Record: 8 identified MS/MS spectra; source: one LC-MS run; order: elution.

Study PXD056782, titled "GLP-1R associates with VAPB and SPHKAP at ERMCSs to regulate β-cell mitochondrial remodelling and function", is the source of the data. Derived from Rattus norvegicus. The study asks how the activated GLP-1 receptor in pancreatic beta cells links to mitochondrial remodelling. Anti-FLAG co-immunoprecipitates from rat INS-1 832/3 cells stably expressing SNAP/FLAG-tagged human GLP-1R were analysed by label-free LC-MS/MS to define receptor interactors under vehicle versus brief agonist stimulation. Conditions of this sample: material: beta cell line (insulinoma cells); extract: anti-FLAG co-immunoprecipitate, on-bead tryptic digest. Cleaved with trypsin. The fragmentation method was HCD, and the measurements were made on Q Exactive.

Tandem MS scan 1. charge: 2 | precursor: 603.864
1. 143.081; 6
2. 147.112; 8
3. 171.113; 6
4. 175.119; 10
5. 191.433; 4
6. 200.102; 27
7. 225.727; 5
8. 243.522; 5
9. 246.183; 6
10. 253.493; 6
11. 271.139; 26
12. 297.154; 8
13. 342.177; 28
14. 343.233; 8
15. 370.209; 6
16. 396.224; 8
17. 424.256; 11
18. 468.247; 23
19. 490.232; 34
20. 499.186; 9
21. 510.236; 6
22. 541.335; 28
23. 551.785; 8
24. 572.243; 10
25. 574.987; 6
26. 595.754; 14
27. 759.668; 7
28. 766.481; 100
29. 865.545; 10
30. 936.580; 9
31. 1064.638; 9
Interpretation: AAGAAVPKPTPVK (confidence 99%)
Modifications: none; Cleavages seen: 9 of 12
Assignments: 766.481 y7; 342.177 b5; 541.335 y5; 200.102 b3; 271.139 b4; 424.256 internal PKPT; 865.545 y8; 936.580 y9; 1064.638 y11; 147.112 y1; 343.233 y3; 171.113 internal AV; 246.183 y2; 143.081 b2

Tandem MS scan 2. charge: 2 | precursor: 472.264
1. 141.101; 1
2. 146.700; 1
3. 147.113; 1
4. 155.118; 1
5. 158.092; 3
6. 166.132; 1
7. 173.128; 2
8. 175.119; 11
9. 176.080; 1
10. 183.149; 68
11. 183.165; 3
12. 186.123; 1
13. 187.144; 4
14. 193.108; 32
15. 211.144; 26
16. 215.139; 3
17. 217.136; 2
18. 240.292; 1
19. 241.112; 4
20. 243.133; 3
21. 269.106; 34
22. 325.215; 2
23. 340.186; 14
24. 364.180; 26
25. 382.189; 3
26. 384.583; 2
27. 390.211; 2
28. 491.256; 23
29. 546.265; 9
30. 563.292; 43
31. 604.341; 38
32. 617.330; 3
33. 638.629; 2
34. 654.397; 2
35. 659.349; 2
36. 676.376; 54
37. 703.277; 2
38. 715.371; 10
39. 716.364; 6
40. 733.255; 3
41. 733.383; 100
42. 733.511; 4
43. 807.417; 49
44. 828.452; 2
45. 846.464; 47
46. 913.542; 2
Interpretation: PLELTQSR (confidence 99%)
Modifications: none; Cleavages seen: 6 of 7
Assignments: 733.383 y6; 183.149 a2; 846.464 y7; 604.341 y5; 211.144 b2; 491.256 y4; 340.186 b3; 175.119 y1; 715.371 y6-H2O; 187.144 internal LT-CO; 243.133 internal LE; 215.139 internal LT; 158.092 y1-NH3; 828.452 y7-H2O; 390.211 y3
Looks chimeric with: HMLPSGFR, charge 2, m/z 472.74; its peaks: 269.106 b2; 382.189 b3; 563.292 y5; 676.376 y6; 807.417 y7

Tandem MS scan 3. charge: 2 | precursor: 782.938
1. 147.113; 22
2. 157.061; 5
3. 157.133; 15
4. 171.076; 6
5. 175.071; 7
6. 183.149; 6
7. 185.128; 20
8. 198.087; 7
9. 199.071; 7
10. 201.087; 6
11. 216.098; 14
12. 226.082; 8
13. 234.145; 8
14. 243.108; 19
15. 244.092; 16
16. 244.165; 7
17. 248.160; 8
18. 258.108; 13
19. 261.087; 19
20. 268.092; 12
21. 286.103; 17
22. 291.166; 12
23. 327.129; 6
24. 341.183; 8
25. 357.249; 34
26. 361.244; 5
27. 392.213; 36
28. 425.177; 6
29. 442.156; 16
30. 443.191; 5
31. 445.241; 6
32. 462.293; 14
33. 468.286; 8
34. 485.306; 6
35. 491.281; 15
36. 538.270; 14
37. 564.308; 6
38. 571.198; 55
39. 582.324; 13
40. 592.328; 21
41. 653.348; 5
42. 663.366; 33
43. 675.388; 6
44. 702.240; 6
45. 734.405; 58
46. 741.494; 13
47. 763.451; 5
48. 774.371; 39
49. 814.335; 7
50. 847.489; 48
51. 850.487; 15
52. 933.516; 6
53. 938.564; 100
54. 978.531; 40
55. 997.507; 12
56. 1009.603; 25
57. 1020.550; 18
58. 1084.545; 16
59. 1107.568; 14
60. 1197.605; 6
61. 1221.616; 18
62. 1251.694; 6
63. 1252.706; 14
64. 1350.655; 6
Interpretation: LAEGGQAPAATLQPLK (confidence 90%)
Modifications: none; Cleavages seen: 7 of 15
Assignments: 938.564 y9; 357.249 y3; 1009.603 y10; 147.113 y1; 185.128 b2; 243.108 internal GGQ; 244.092 internal EGG; 157.133 a2; 582.324 internal PAATLQ; 258.108 internal AEG; 341.183 internal PAAT; 226.082 internal EGG-H2O; 468.286 y4-NH3; 485.306 y4; 1251.694 y13
Looks chimeric with: QSENEMLAATVTGSK, charge 2, m/z 783.38; its peaks: 216.098 b2; 234.145 y2; 291.166 y3; 392.213 y4; 491.281 y5; 592.328 y6; 663.366 y7; 734.405 y8; 847.489 y9; 978.531 y10; 1107.568 y11; 1221.616 y12; 1350.655 y13

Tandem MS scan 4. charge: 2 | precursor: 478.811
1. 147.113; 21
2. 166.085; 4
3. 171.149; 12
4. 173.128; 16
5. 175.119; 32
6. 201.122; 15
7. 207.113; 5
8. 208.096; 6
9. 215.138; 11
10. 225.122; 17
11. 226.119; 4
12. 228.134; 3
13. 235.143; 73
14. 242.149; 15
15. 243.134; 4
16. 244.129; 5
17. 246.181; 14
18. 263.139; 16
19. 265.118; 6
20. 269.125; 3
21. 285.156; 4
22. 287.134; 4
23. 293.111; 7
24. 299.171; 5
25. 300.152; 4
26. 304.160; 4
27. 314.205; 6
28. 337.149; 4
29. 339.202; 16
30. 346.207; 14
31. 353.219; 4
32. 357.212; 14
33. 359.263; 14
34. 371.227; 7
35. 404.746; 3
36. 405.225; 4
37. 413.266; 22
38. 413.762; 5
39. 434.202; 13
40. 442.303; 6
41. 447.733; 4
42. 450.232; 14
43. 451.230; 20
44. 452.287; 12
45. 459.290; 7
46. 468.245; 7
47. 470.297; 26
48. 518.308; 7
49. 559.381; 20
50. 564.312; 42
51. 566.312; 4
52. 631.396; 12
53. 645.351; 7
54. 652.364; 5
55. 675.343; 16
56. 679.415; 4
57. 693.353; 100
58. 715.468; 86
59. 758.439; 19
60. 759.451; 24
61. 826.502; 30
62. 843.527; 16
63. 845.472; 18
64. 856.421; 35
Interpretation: IQGVSLLVK (confidence 99%)
Modifications: none; Cleavages seen: 7 of 8
Assignments: 715.468 y7; 826.502 y8-NH3; 470.297 p-NH3^2; 413.266 y8-H2O^2; 147.113 y1; 559.381 y5; 225.122 b2-NH3; 843.527 y8; 242.149 b2; 357.212 internal GVSL; 359.263 y3; 246.181 y2; 468.245 b5-NH3; 299.171 b3; 244.129 internal GVS; 226.119 internal GVS-H2O; 285.156 internal QGV
Looks chimeric with: ISLADIAQK, charge 2, m/z 479.78; its peaks: 201.122 b2; 314.205 b3; 346.207 y3; 459.290 y4; 645.351 y6; 758.439 y7; 845.472 y8

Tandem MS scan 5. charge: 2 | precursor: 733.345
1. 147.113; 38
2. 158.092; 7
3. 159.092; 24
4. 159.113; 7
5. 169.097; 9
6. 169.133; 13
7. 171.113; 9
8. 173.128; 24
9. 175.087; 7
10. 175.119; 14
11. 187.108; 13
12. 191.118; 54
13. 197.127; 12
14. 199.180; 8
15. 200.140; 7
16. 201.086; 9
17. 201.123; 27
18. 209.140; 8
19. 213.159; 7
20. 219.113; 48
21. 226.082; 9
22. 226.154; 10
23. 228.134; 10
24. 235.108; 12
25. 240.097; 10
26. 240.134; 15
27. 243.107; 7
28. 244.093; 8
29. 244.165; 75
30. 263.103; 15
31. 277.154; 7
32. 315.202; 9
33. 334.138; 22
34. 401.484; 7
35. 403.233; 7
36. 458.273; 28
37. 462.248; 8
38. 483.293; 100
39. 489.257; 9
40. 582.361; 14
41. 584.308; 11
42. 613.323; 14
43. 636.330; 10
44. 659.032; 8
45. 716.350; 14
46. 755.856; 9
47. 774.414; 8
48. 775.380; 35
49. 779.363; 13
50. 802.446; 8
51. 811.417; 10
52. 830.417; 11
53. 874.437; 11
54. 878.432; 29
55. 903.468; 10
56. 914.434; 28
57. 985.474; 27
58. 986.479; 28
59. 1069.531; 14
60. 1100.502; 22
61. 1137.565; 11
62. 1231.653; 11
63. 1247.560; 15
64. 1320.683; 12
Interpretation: FAFDACNDVPAAPK (confidence 99%)
Modifications: none; Cleavages seen: 9 of 13
Assignments: 483.293 y5; 244.165 y2; 191.118 a2; 219.113 b2; 147.113 y1; 914.434 y9; 986.479 y10 isotope; 985.474 y10; 1100.502 y11; 334.138 internal AFD; 240.134 internal PAA; 263.103 internal FD; 1247.560 y12; 582.361 y6; 169.133 internal VP-CO; 197.127 internal VP; 235.108 internal FD-CO; 226.154 y2-H2O; 315.202 y3; 169.097 internal PA

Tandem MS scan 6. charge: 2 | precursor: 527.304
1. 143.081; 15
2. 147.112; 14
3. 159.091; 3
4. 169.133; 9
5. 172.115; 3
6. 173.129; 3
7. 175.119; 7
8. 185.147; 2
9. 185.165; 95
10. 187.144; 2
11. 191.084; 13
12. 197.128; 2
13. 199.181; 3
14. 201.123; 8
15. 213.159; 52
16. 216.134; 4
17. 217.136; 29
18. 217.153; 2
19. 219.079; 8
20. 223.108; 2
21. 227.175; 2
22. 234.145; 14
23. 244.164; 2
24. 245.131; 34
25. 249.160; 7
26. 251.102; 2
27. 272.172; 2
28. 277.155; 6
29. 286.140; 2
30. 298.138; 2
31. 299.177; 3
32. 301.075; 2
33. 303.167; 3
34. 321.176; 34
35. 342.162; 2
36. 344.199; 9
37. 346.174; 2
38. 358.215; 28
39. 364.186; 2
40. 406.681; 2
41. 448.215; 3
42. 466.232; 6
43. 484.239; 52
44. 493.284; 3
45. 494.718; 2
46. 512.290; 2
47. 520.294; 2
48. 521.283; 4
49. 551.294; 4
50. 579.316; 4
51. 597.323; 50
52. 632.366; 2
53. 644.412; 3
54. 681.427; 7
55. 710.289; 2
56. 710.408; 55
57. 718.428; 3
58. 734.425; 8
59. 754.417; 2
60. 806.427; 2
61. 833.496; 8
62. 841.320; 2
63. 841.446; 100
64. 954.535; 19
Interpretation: VLMLLYSSK (confidence 99%)
Modifications: none; Cleavages seen: 8 of 8
Assignments: 841.446 y7; 185.165 a2; 710.408 y6; 484.239 y4; 213.159 b2; 597.323 y5; 321.176 y3; 245.131 internal LM; 217.136 internal LM-CO; 358.215 internal LML; 954.535 y8; 147.112 y1; 234.145 y2; 344.199 b3; 249.160 internal LY-CO; 277.155 internal LY; 466.232 y4-H2O; 216.134 y2-H2O; 579.316 y5-H2O; 199.181 internal LL-CO; 303.167 y3-H2O; 227.175 internal LL; 251.102 internal YS; 346.174 internal LYS-H2O; 364.186 internal LYS; 223.108 internal YS-CO

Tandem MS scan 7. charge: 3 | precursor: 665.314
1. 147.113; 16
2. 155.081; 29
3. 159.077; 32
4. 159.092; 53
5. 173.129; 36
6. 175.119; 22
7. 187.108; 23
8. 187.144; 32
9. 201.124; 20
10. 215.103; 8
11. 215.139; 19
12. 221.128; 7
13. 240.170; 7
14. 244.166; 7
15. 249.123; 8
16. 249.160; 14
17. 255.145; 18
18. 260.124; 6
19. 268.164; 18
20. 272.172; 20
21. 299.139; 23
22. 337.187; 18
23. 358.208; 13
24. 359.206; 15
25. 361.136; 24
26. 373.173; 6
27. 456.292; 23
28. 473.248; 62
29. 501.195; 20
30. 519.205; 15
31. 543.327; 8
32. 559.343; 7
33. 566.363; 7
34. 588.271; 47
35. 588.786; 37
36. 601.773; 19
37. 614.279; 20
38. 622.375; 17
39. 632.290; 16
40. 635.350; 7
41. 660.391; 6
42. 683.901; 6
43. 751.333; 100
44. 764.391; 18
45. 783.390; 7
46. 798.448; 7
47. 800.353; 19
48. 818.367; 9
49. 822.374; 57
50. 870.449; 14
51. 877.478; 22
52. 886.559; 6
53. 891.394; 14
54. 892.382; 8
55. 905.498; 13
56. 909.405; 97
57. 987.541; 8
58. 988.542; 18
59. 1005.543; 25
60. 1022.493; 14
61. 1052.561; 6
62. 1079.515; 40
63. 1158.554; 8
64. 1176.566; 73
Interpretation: SATSGDIWPGLSAYDNSPR (confidence 99%)
Modifications: none; Cleavages seen: 15 of 18
Assignments: 751.333 y6; 909.405 y8; 1176.566 y11; 473.248 y4; 822.374 y7; 159.092 immonium W; 588.271 y5; 1079.515 y10; 588.786 y11^2; 173.129 internal LS-CO; 159.077 b2; 155.081 internal PG; 361.136 internal TSGD; 175.119 y1; 201.124 internal LS; 614.279 b7-H2O; 501.195 b6-H2O; 272.172 y2; 800.353 b8-H2O; 268.164 internal PGL; 255.145 y2-NH3; 632.290 b7; 359.206 y3; 519.205 b6; 891.394 y8-H2O; 1022.493 y9; 818.367 b8; 1158.554 y11-H2O; 892.382 y8-NH3; 260.124 b3; 373.173 internal SGDI

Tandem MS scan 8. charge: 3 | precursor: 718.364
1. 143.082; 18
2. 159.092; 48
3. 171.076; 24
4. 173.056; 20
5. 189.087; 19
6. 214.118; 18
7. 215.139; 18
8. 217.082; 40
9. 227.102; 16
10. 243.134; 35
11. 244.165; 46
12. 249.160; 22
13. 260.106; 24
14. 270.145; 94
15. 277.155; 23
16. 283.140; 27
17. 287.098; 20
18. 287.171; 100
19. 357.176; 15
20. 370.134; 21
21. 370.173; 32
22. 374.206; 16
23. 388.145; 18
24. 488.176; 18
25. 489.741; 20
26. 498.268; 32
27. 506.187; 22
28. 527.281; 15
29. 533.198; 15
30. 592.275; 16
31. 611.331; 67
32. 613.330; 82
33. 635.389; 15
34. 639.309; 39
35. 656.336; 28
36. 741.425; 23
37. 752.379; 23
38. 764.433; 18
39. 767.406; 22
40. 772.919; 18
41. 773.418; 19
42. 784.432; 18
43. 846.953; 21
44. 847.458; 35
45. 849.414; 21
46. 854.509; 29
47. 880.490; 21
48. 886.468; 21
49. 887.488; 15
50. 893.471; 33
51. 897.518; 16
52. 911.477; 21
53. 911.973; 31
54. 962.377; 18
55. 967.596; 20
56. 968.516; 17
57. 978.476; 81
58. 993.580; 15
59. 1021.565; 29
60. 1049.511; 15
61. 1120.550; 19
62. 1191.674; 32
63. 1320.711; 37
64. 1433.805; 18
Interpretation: AAAAELPYVFAAPESFEELK (confidence 90%)
Modifications: none; Cleavages seen: 8 of 19
Assignments: 978.476 y8; 752.379 y6; 886.468 b9; 489.741 y8^2; 1120.550 y10; 143.082 b2; 214.118 b3; 527.281 b6; 1049.511 y9